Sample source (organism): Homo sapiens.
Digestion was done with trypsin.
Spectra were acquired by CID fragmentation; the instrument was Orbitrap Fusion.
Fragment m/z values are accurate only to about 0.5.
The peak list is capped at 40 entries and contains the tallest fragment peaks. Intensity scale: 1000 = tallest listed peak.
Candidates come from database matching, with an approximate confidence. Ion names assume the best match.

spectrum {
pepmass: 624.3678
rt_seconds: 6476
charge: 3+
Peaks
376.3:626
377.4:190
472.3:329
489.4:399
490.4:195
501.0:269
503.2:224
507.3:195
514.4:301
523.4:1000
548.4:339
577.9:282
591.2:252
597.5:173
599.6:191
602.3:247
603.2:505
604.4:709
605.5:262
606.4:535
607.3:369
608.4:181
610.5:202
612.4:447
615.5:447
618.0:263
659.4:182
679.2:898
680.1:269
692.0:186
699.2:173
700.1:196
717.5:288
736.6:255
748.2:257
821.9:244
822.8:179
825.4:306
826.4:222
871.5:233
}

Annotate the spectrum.
376.3 = y1 +K(tmt); 489.4 = y2 +I; 604.4 = y3 +D; 717.5 = y4 +I; 472.3 = y6 2+ +PE; 501.0 = y7 2+ +G; 821.9 = y11 2+; 548.4 = y11 3+; 514.4 = b5; 871.5 = b6 +K(tmt); 577.9 = b9 2+ +GPE; 692.0 = b11 2+ +ID; 377.4 = y1 M+1; 605.5 = y3 M+1

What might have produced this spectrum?
- VEGDLK(tmt)GPEIDIK(tmt) - 99%

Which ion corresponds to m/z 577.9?
The peak at m/z 577.9 is the ion b9 2+, which here means the first 9 residues (VEGDLKGPE), charge 2+.

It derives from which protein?
Neuroblast differentiation-associated protein AHNAK (AHNAK, Q09666), residues 4410 to 4422.

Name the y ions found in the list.
y1, y2, y3, y4, y6, y7 and y11.